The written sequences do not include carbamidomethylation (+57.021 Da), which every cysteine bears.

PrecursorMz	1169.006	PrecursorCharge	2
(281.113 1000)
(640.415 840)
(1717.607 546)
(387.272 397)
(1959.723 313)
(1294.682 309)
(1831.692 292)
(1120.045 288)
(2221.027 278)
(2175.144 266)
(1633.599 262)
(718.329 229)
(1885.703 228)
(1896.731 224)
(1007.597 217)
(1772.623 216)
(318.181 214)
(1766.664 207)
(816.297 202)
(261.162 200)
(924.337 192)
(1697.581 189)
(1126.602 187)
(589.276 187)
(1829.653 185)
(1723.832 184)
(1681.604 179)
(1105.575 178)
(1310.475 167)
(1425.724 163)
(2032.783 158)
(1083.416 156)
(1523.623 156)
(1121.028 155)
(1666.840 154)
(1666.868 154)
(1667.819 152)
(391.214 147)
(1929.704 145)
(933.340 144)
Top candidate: SPSDEGPGSMGDDGQLS(ph)PGVLVR (probable)
PTMs: phosphorylation on S17
Elemental formula: C92H150N27O40PS
Theoretical neutral mass: 2335.9992 Da
Matched intensity: 26%
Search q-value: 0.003
Stretches of unproven order: S1-D13, G14-S17, P18-V20, L21-R23
Identified fragments: {"y3": 387.272, "y6": 640.415, "y10": 1105.575, "b17": 1697.581, "y10-H3PO4": 1007.597, "y13-H3PO4": 1294.682, "y14-H3PO4": 1425.724, "y17-H3PO4": 1666.840, "y18-H3PO4": 1723.832}

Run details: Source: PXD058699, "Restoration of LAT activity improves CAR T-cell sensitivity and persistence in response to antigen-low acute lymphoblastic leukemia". This one is from Homo sapiens. The protease used was trypsin. Analysis was carried out on Q Exactive HF-X. Note that fragments of known charge are reported as if singly charged.